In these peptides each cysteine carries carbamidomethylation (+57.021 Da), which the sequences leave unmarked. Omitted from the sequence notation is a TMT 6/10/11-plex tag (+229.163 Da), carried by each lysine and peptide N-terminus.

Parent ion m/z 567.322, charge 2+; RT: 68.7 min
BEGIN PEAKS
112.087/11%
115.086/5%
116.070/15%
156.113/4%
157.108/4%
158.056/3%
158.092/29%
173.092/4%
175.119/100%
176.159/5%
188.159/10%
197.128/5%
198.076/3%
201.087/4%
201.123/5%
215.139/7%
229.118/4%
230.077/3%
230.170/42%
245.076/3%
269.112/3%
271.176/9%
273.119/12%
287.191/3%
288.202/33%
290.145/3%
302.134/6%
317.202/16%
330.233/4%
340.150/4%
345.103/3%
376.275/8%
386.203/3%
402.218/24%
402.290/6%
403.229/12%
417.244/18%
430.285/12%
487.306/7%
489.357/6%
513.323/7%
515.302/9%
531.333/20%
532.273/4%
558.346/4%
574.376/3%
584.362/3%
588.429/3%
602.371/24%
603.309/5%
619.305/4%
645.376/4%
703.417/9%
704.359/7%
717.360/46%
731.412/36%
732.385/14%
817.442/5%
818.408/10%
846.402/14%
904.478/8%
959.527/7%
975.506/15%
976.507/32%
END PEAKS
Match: SLTAEIDR [99%]
Modifications: only the fixed ones; Molecular formula: C45[13C]4H85N12[15N]O17; Bonds covered: 7 of 7; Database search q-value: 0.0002; Protein's organism: Homo sapiens; Precursor neutral mass: 1132.629 Da
Marked peaks: 175.119 -> y1+ | 230.170 -> tag ion | 731.412 -> b5+ | 158.092 -> y1-NH3+ | 602.371 -> b4+ | 531.333 -> b3+ | 317.202 -> b1+ | 403.229 -> y3+ | 273.119 -> y2-NH3+ | 430.285 -> b2+ | 112.087 -> imm. R-NH3 | 703.417 -> a5+ | 513.323 -> b3-H2O+ | 959.527 -> b7+ | 215.139 -> internal LT | 704.359 -> y6+ | 402.290 -> a2+ | 302.134 -> internal TAE | 201.123 -> internal ID-CO | 197.128 -> internal LT-H2O | 817.442 -> y7+ | 603.309 -> y5+ | 173.092 -> internal TA | 532.273 -> y4+ | 201.087 -> internal AE | 157.108 -> y1-H2O+ | 229.118 -> internal ID | 584.362 -> b4-H2O+ | 574.376 -> a4+ | 290.145 -> y2+ | 386.203 -> y3-NH3+

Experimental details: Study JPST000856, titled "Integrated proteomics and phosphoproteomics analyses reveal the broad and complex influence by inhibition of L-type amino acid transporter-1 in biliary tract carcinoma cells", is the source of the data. Species sampled: Homo sapiens. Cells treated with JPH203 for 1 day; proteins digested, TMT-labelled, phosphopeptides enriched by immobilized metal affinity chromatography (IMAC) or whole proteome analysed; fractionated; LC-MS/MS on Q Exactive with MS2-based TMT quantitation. Proteins were digested with trypsin. Data acquired on Q Exactive.